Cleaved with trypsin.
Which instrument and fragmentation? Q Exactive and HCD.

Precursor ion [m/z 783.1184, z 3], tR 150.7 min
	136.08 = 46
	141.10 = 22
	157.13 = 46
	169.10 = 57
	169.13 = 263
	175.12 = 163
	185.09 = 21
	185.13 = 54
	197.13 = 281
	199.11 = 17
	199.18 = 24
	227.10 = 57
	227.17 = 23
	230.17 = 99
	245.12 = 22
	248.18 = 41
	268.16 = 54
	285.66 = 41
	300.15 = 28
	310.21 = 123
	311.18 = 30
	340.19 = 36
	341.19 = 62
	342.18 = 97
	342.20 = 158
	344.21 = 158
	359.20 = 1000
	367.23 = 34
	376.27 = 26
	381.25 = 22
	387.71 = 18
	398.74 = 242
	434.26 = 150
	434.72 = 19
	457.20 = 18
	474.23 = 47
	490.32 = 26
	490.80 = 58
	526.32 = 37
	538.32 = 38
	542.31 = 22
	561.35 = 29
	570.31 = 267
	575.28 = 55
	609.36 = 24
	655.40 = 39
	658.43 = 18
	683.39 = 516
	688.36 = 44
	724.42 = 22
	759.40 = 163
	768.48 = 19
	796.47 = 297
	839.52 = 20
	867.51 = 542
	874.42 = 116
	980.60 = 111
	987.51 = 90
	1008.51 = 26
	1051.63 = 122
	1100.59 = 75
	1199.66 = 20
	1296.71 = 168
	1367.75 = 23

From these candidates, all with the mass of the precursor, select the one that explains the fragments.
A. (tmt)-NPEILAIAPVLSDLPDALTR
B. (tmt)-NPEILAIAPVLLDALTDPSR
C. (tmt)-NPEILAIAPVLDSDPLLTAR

(tmt)-NPEILAIAPVLLDALTDPSR (B).

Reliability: 99%
Peak assignments:
- int AP-CO, 141.10
- int LA-CO, 157.13
- int AP, 169.10
- int PV-CO, 169.13
- y_1, 175.12
- int PS, 185.09
- int LA, 185.13
- int PV, 197.13
- int PE-CO, 199.11
- int IL-CO, 199.18
- int PE, 227.10
- int IL, 227.17
- cleaved tag, 230.17
- y_2-NH3, 245.12
- int APV, 268.16
- int LDA, 300.15
- int PVL, 310.21
- int PEI, 340.19
- y_3-H2O, 341.19
- y_3-NH3, 342.18
- int LLD, 342.20
- b_1, 344.21
- y_3, 359.20
- int IAPV, 381.25
- y_4-NH3, 457.20
- y_4, 474.23
- int PVLLD, 538.32
- a_3, 542.31
- b_3, 570.31
- y_5, 575.28
- int PVLLDA, 609.36
- a_4, 655.40
- b_4, 683.39
- y_6, 688.36
- y_7, 759.40
- a_5, 768.48
- b_5, 796.47
- a_6, 839.52
- b_6, 867.51
- y_8, 874.42
- b_7, 980.60
- y_9, 987.51
- b_8, 1051.63
- y_10, 1100.59
- y_11, 1199.66
- y_12, 1296.71
- y_13, 1367.75